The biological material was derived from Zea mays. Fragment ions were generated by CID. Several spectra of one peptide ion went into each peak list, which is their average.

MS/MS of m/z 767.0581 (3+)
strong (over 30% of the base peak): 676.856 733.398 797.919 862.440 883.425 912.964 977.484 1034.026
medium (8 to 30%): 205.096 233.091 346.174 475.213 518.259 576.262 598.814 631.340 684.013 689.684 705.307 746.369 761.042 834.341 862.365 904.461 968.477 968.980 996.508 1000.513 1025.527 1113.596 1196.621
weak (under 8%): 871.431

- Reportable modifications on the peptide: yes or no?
  No modifications to list.

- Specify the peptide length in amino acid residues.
  The peptide has 20 residues.

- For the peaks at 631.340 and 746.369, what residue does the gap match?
  Subtraction gives 115.029, which matches the residue mass of aspartate (D) (115.027).

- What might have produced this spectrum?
  TMLETEELGVSILHDLSQQR
Estimated probability: 99%
Competing matches: n/a

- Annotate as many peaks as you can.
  {"y4+": 518.26, "y5+ +L": 631.34, "y6+ +D": 746.37, "y7+ +H": 883.43, "y8+ +L": 996.51, "y10+ +SI": 1196.62, "y10++": 598.81, "y12++ +GV": 676.86, "y13++ +L": 733.40, "y14++ +E": 797.92, "y15++ +E": 862.44, "y16++ +T": 912.96, "y17++ +E": 977.48, "y18++ +L": 1034.03, "y18+++": 689.68, "b2+ +TM": 233.09, "b3+ +L": 346.17, "b4+ +E": 475.21, "b5+ +T": 576.26, "b6+ +E": 705.31, "b7+ +E": 834.34, "y17-H2O++": 968.48, "a2+": 205.10, "p-H2O+++": 761.04, "y17-H2O++ isotope": 968.98}